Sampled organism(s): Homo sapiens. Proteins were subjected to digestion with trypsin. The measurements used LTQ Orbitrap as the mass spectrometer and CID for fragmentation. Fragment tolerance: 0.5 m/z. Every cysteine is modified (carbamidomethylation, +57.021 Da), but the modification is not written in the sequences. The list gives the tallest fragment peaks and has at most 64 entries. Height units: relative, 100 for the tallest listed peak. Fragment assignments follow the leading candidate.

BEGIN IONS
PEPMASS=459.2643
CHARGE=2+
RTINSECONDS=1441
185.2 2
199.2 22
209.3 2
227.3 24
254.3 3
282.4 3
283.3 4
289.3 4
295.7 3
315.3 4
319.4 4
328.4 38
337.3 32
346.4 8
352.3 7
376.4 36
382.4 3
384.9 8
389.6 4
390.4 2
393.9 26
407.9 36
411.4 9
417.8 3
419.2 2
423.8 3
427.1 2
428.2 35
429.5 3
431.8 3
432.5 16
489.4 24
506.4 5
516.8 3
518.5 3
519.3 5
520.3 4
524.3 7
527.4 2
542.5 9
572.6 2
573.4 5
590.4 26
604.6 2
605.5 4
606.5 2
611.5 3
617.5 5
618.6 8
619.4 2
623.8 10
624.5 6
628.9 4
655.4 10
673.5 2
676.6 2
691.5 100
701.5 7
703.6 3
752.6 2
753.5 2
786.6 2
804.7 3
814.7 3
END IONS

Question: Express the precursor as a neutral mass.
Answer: 916.514 Da, the result of (m/z minus 1.00728) times 2.

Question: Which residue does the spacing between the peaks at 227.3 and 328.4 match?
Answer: Spacing 101.1 -> threonine (T), residue mass 101.0.

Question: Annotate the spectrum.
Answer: 289.3 y2 +NR, 376.4 y3 +S, 489.4 y4 +L, 590.4 y5 +T, 691.5 y6 +T, 804.7 y7 +L, 227.3 b2 +LL, 328.4 b3 +T, 429.5 b4 +T, 542.5 b5 +L, 573.4 y5-NH3, 673.5 y6-H2O, 337.3 y6-H2O^2, 786.6 y7-H2O, 393.9 y7-H2O^2, 209.3 b2-H2O, 411.4 b4-H2O, 611.5 b6-H2O, 199.2 a2

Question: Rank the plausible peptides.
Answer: LLTTLSNR
Conf.: secure, 99%

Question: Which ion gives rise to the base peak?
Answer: The ion y6 gives the peak at m/z 691.5; it corresponds to the last 6 residues (TTLSNR), charge 1+.

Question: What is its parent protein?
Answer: Vitamin D-binding protein (GC, P02774), residues 211 to 218.